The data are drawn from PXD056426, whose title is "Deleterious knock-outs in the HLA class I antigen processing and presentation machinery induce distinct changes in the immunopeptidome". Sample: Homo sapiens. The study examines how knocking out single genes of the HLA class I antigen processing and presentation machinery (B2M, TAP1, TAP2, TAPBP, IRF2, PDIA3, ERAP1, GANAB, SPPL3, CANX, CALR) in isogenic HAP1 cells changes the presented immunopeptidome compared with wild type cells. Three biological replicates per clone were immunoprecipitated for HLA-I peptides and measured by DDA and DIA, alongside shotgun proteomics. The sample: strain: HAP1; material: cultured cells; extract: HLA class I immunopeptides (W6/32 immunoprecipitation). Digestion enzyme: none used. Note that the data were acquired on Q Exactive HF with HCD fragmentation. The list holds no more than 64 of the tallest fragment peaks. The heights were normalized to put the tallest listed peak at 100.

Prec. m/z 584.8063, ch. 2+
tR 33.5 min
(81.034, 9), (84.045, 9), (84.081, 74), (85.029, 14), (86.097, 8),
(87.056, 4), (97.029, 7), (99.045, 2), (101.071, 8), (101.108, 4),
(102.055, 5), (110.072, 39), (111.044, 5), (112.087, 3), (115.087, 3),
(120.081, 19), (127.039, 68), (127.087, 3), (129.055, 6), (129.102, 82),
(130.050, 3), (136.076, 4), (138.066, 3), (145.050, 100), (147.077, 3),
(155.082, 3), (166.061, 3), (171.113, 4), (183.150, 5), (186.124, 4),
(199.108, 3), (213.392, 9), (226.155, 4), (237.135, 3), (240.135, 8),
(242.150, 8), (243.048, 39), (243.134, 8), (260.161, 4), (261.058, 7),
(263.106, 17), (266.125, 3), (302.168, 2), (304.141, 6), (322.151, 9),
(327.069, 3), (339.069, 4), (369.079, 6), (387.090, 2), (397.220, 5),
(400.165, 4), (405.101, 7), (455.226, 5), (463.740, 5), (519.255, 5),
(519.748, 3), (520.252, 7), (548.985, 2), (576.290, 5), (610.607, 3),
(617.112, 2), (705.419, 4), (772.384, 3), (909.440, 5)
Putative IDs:
#1 KEDQGTIHQL	very likely, 90%
Modifications: none; Elemental formula: C49H81N15O18; Precursor error: +8.2 ppm; Intensity explained: 29%; Bonds covered: 3 of 9; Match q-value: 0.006; Protein match: Paired amphipathic helix protein Sin3b (SIN3B, O75182); Location: 681-690; Organism: Homo sapiens; Neutral mass: 1167.598 Da; Residues the ladder does not order: K1-I7
Matched peaks:
ion	m/z
immonium K-17	84.081
immonium H	110.072
immonium E-18	84.045
y2-17	243.134
y2-18	242.150
immonium L/I	86.097
b2-18	240.135
immonium Q	101.071
b8^2	455.226
p-17^2	576.290
y3	397.220
immonium E	102.055
b9^2	519.255
b8	909.440
y2	260.161
a1	101.108
b7	772.384